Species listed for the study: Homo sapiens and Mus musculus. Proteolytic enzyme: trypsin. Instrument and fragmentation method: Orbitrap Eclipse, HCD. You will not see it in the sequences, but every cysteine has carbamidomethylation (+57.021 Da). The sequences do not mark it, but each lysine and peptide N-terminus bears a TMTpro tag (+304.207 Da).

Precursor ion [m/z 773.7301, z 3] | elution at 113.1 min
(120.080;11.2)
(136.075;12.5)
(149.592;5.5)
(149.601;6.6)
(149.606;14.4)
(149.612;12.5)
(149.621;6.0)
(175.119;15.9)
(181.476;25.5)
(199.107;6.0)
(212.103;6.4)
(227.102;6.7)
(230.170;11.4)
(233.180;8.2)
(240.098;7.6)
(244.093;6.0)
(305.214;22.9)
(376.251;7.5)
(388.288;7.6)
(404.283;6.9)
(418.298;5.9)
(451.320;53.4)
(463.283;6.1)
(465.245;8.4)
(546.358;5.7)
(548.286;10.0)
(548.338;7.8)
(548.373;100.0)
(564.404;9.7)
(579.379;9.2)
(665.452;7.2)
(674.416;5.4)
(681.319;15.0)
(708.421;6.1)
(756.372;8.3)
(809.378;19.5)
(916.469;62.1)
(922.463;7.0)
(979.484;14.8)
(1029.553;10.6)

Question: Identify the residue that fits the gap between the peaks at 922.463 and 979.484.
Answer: gap=57.021; residue=glycine (G); residue mass=57.021

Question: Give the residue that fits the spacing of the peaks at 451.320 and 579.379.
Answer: Observed difference: 128.059. Matching residue: glutamine (Q). Residue mass: 128.059.

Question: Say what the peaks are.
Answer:
451.32: y1 +K
579.38: y2 +Q
708.42: y3 +E
465.25: b1 +C
681.32: b3 +TD
809.38: b4 +Q
922.46: b5 +L
979.48: b6 +G
548.29: b2-H2O
120.08: immonium F
305.21: whole tag

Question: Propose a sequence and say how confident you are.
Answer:
1) CTDQLGLEQDFEQK - 0.99